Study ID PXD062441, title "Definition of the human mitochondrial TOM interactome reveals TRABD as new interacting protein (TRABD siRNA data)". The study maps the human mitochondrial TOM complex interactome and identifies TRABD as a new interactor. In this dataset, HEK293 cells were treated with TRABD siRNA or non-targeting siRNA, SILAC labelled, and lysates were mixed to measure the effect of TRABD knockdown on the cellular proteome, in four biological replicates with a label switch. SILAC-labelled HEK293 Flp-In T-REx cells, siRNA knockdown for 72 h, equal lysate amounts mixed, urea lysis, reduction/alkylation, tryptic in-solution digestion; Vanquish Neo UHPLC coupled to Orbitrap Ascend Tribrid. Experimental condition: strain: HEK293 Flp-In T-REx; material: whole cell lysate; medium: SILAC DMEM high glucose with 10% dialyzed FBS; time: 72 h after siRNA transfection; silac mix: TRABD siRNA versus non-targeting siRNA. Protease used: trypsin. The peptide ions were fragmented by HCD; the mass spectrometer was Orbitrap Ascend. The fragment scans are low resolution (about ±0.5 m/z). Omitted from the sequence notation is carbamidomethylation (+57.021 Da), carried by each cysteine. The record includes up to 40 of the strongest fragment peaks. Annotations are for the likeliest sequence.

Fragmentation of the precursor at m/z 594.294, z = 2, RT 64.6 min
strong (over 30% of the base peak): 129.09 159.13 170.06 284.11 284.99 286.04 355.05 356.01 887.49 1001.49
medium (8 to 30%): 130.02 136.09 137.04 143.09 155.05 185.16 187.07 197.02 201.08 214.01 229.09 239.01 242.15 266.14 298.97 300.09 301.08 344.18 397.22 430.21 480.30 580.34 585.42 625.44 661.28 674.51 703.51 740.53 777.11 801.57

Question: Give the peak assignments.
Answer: y1 +K(+8.01) = 155.05, y2 +E = 284.11, y3 +L = 397.22, y5 +DL = 625.44, y6 +D = 740.53, y7 +F = 887.49, y8 +N = 1001.49, b2 +WN = 301.08, y1-H2O = 137.04, y2-H2O = 266.14, b3-H2O = 430.21, b5-NH3 = 661.28, parent-H2O 2+ = 585.42

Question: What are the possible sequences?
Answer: WNFDDLLEK(+8.01) - 99%

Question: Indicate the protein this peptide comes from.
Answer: Developmentally-regulated GTP-binding protein 1 (DRG1, Q9Y295), residues 276 to 284.

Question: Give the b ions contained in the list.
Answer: b2.

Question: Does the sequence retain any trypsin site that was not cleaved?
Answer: No site was missed.

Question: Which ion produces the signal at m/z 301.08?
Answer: At m/z 301.08: b2, corresponding to the first 2 residues (WN), charge 1+.